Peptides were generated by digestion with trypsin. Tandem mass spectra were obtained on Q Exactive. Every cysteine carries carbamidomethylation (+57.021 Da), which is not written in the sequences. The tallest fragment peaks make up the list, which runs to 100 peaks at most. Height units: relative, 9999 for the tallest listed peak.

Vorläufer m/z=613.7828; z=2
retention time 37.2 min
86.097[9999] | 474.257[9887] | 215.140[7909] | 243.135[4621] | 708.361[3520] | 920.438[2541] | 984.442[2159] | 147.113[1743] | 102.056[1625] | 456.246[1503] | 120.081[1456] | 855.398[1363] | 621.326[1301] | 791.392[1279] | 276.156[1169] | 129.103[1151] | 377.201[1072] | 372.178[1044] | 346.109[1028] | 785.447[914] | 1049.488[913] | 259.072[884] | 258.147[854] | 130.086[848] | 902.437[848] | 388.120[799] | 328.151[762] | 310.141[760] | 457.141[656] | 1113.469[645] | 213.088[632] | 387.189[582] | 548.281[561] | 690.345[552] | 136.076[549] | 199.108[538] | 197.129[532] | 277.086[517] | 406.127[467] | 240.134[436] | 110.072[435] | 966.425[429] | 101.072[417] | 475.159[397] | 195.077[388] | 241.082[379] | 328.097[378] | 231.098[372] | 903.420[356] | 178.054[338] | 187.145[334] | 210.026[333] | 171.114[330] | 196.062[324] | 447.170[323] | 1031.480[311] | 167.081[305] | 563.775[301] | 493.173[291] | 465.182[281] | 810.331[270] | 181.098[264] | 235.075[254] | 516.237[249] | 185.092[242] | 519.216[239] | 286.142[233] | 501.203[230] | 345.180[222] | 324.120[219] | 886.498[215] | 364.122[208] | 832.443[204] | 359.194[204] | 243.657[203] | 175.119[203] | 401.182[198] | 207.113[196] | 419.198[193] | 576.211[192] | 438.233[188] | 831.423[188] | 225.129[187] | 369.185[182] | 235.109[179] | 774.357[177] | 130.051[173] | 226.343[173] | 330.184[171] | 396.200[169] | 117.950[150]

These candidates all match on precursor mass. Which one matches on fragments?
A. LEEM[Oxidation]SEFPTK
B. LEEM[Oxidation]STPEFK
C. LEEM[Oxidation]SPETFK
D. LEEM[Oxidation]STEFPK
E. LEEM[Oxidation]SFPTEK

Answer: E
Number of matched b and y ions: 9 for A, 9 for B, 9 for C, 9 for D and 12 for E.

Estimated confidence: 99%
Matched peaks:
  147.113 y1
  276.156 y2
  377.201 y3
  474.257 y4
  621.326 y5
  708.361 y6
  855.398 y7
  984.442 y8
  1113.469 y9
  243.135 b2
  372.178 b3
  519.216 b4
  129.103 y1-H2O
  130.086 y1-NH3
  258.147 y2-H2O
  359.194 y3-H2O
  456.246 y4-H2O
  690.345 y6-H2O
  791.392 y7-CH4SO
  419.198 y7-H2O++
  920.438 y8-CH4SO
  966.425 y8-H2O
  1049.488 y9-CH4SO
  501.203 b4-H2O
  215.140 a2
  171.114 internal PT-CO
  181.098 internal PT-H2O
  199.108 internal PT
  207.113 internal SF-CO
  213.088 internal TE-H2O
  231.098 internal TE
  235.075 internal M[Oxidation]S
  235.109 internal SF
  277.086 internal EM[Oxidation]
  310.141 internal PTE-H2O
  328.151 internal PTE
  346.109 internal EM[Oxidation]S-H2O
  364.122 internal EM[Oxidation]S
  388.120 internal EEM[Oxidation]-H2O
  406.127 internal EEM[Oxidation]
  86.097 imm. L/I
  102.056 imm. E
  120.081 imm. F